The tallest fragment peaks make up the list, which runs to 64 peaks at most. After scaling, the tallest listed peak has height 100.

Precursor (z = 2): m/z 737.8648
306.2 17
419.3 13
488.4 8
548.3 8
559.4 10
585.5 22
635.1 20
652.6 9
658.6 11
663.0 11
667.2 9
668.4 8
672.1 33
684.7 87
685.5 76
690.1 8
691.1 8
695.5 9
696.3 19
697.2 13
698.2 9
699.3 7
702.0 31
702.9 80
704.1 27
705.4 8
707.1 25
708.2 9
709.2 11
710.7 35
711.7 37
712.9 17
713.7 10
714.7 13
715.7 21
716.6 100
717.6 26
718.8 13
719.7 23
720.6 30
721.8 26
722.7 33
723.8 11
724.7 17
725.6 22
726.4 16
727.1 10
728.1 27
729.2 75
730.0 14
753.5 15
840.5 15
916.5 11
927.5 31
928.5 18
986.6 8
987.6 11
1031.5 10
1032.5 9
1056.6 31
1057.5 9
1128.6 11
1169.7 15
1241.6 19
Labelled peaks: b2 at 306.2, b3 at 419.3, y4 at 488.4, b4 at 548.3, y5 at 559.4, y11^2 at 585.5, y12^2 or b5 at 635.1, y6 at 696.3, prec-H2O^2 at 729.2, y7 at 753.5, y8 at 840.5, b8 at 916.5, y9 at 927.5, y9 isotope at 928.5, b9 at 987.6, y10 at 1056.6, y10 isotope at 1057.5, y11 at 1169.7
Best match: [Carbamyl]-YVIESSGHAELAR 80%
Measured neutral mass: 1473.715 Da

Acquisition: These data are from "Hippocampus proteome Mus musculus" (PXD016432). Organism: Mus musculus. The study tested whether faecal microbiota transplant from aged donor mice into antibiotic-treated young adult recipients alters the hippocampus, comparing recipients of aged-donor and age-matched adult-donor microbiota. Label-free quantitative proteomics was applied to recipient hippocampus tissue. Protease: trypsin. Which instrument and fragmentation? Orbitrap Fusion ETD and CID. Low-resolution MS/MS; allow 0.5 m/z on fragment masses.